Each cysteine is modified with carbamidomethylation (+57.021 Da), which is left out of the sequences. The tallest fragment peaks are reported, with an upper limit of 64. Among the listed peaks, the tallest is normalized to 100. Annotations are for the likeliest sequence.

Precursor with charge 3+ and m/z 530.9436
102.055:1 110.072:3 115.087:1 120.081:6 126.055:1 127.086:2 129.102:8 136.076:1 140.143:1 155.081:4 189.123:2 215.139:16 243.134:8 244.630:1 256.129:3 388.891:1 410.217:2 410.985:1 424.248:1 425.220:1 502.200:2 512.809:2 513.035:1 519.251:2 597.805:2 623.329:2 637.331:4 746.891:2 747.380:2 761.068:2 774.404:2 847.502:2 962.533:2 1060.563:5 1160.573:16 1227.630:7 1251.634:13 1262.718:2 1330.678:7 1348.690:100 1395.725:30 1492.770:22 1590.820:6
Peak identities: 189.12 y2, 847.50 y8, 424.25 y8 2+, 962.53 y9, 597.81 y11 2+, 1251.63 y12, 1348.69 y13, 243.13 b2, 1330.68 y13-H2O, 215.14 a2, 1590.82 parent, 127.09 int. PG-CO, 155.08 int. PG, 256.13 int. PGT, 502.20 int. PGTMD, 102.06 imm. E
Best hit: LEPGTMDSIRSSKLG
Confidence: highly likely, 90%
Next best: -
Mods: none
Chemical formula: C66H115N19O24S
Theoretical neutral mass: 1589.8083 Da
Precursor mass error: +0.4 ppm
Backbone bonds with an ion: 6 of 14
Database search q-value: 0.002
Protein's organism: Homo sapiens
Precursor neutral mass: 1589.809 Da
Order not shown by the fragments: L1-E2, T5-M6, S8-K13, L14-G15

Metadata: Species of origin: Homo sapiens. The sample: material: blood plasma; extract: acetonitrile precipitation and HLB solid-phase extraction (peptides). No enzymatic digestion preceded the measurement of these peptides. Analysis was carried out on Q Exactive.